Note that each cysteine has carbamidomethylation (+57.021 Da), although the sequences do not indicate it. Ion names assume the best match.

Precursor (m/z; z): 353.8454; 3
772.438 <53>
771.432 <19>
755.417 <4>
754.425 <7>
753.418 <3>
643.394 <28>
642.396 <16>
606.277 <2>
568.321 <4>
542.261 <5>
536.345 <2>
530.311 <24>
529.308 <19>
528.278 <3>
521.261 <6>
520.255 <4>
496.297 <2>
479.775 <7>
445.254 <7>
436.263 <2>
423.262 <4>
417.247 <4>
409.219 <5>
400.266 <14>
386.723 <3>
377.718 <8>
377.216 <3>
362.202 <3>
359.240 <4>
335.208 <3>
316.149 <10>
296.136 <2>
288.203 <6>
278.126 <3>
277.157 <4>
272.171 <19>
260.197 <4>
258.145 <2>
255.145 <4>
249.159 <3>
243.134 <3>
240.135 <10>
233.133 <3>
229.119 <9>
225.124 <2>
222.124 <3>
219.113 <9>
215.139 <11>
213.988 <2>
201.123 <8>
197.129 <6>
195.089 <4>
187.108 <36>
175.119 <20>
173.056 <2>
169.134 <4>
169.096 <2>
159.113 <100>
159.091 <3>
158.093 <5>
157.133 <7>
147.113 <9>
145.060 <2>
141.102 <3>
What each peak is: 175.119 = y(1) +R; 288.203 = y(2) +L; 417.247 = y(3) +E; 195.089 = b(2) +GH; 296.136 = b(3) +T; 158.093 = y(1)-17; 528.278 = y(4)-18; 278.126 = b(3)-18
Rank 1: GHTFAEELR
ID confidence: fairly high
Calculated monoisotopic mass: 1058.5145 Da
Precursor mass error: -0.1 ppm
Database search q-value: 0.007
Precursor neutral mass: 1058.514 Da
Residues the ladder does not order: G1-H2, F4-E6

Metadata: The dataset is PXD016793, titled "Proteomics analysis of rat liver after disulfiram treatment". Sample: Rattus norvegicus. Sample details: strain: Sprague-Dawley; material: liver; treatment: disulfiram; dose: 100 mg/kg body weight; medium: standard diet; time: 12 weeks. Protease used: trypsin. The spectra come from Q Exactive, and fragmentation was by HCD.